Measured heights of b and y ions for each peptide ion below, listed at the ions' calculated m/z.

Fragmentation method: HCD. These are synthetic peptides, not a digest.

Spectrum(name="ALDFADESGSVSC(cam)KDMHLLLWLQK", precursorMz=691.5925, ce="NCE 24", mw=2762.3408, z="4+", data=[(147.113, 8, "y_1"), (185.128, 24, "b_2"), (300.155, 15, "b_3"), (447.224, 3, "b_4"), (518.261, 3, "b_5"), (557.962, 3, "y_13(3+)"), (591.347, 6, "y_9(2+)"), (639.002, 2, "y_16(3+)"), (711.027, 5, "y_18(3+)"), (749.370, 21, "y_19(3+)"), (773.049, 30, "y_20(3+)"), (822.071, 30, "y_21(3+)"), (836.439, 11, "y_13(2+)"), (860.414, 100, "y_22(3+)"), (898.109, 3, "y_23(3+)"), (929.489, 5, "y_15(2+)"), (958.000, 3, "y_16(2+)"), (1001.516, 5, "y_17(2+)"), (1123.551, 5, "y_19(2+)"), (1159.069, 4, "y_20(2+)")])

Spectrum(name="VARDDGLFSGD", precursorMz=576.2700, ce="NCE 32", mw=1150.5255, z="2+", data=[(134.045, 36, "y_1"), (171.113, 2, "b_2"), (191.066, 55, "y_2"), (278.098, 46, "y_3"), (307.648, 1, "b_6(2+)"), (327.214, 3, "b_3"), (364.190, 2, "b_7(2+)"), (425.167, 9, "y_4"), (437.725, 2, "b_8(2+)"), (442.241, 3, "b_4"), (481.241, 6, "b_9(2+)"), (509.751, 2, "b_10(2+)"), (557.268, 16, "b_5"), (614.289, 18, "b_6"), (727.373, 100, "b_7"), (874.442, 72, "b_8"), (961.474, 22, "b_9"), (981.427, 2, "y_9"), (1018.495, 4, "b_10"), (1052.464, 2, "y_10")])

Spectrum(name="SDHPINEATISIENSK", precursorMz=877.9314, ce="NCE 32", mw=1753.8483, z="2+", data=[(147.113, 8, "y_1"), (234.145, 16, "y_2"), (340.125, 100, "b_3"), (348.188, 24, "y_3"), (477.230, 28, "y_4"), (550.262, 14, "b_5"), (590.314, 11, "y_5"), (677.346, 32, "y_6"), (708.372, 9, "y_13(2+)"), (790.430, 10, "y_7"), (793.348, 13, "b_7"), (864.385, 10, "b_8"), (891.478, 16, "y_8"), (962.515, 13, "y_9"), (965.432, 10, "b_9"), (1205.601, 32, "y_11"), (1318.685, 8, "y_12"), (1415.738, 55, "y_13")])

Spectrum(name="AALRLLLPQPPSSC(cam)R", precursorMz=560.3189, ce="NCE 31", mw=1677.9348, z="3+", data=[(143.081, 1, "b_2"), (175.119, 2, "y_1"), (256.166, 1, "b_3"), (303.637, 7, "y_5(2+)"), (319.721, 3, "b_6(2+)"), (335.150, 1, "y_2"), (352.163, 59, "y_6(2+)"), (376.263, 3, "b_7(2+)"), (412.267, 2, "b_4"), (422.182, 1, "y_3"), (424.789, 7, "b_8(2+)"), (464.719, 5, "y_8(2+)"), (488.819, 2, "b_9(2+)"), (509.214, 4, "y_4"), (521.261, 1, "y_9(2+)"), (525.351, 3, "b_5"), (537.345, 1, "b_10(2+)"), (606.266, 34, "y_5"), (638.435, 21, "b_6"), (703.319, 100, "y_6"), (712.396, 1, "y_12(2+)"), (751.519, 85, "b_7"), (768.938, 1, "y_13(2+)"), (831.378, 3, "y_7"), (848.572, 1, "b_8"), (928.431, 5, "y_8"), (976.630, 27, "b_9")])

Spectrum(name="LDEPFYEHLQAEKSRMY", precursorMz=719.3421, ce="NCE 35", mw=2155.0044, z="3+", data=[(182.081, 13, "y_1"), (229.118, 100, "b_2"), (313.122, 1, "y_2"), (342.679, 2, "y_5(2+)"), (358.161, 10, "b_3"), (442.718, 3, "y_7(2+)"), (455.214, 1, "b_4"), (469.223, 7, "y_3"), (506.748, 3, "y_8(2+)"), (556.255, 23, "y_4"), (563.290, 8, "y_9(2+)"), (631.819, 48, "y_10(2+)"), (684.350, 27, "y_5"), (696.340, 27, "y_11(2+)"), (777.872, 48, "y_12(2+)"), (813.392, 21, "y_6"), (851.406, 40, "y_13(2+)"), (884.429, 47, "y_7"), (899.933, 65, "y_14(2+)"), (964.454, 6, "y_15(2+)"), (1012.488, 57, "y_8"), (1021.967, 11, "y_16(2+)"), (1031.447, 3, "b_8"), (1125.572, 41, "y_9"), (1262.631, 26, "y_10"), (1391.674, 13, "y_11"), (1554.737, 7, "y_12"), (1701.805, 2, "y_13")])

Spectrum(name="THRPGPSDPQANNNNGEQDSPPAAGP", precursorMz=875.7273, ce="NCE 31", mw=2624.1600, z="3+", data=[(116.071, 97, "y_1"), (173.092, 100, "y_2"), (239.114, 7, "b_2"), (244.129, 11, "y_3"), (395.215, 29, "b_3"), (412.219, 14, "y_5"), (424.704, 9, "b_8(2+)"), (509.272, 28, "y_6"), (537.260, 7, "b_10(2+)"), (848.401, 77, "b_8"), (893.896, 9, "b_17(2+)"), (1015.439, 14, "b_19(2+)"), (1058.955, 27, "b_20(2+)"), (1191.526, 17, "b_23(2+)"), (1227.045, 15, "b_24(2+)"), (1255.556, 9, "b_25(2+)")])